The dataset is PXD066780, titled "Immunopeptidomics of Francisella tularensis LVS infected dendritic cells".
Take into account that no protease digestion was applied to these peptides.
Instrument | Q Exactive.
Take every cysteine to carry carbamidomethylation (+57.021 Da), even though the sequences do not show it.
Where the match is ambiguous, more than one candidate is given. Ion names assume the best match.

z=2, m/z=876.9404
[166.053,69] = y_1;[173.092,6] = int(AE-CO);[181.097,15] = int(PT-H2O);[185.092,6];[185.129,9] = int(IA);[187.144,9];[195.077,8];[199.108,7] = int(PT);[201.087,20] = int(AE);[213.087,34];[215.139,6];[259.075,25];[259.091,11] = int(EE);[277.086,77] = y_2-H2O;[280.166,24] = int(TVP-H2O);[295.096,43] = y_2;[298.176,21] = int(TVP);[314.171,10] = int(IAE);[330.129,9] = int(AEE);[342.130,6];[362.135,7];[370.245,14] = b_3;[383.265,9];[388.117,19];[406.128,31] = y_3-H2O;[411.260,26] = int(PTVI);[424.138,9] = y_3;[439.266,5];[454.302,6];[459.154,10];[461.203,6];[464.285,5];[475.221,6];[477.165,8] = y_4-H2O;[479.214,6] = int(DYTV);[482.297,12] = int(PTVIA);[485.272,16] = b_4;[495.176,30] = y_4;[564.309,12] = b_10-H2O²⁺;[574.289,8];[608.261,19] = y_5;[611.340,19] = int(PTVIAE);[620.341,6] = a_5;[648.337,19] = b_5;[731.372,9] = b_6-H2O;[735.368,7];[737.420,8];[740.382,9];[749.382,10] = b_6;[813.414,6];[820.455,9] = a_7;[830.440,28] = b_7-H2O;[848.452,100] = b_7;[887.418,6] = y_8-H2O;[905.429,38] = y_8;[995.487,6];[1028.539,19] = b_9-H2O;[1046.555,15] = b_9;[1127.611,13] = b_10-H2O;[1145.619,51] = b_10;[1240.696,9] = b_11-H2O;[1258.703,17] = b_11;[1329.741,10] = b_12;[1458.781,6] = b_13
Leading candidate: KQIDYTVPTVIAEEM(+15.99)
Conf.: high
Calculated mass: 1751.8652 Da
Precursor error: +0.6 ppm
Share of listed intensity explained: 81%
Backbone bonds with an ion: 11 of 14
Protein: Transmembrane protein 106B (Tmem106b, Q80X71)
Position in protein: 194-208
Measured neutral mass: 1751.866 Da
Stretches of unproven order: K1-I3, P8-T9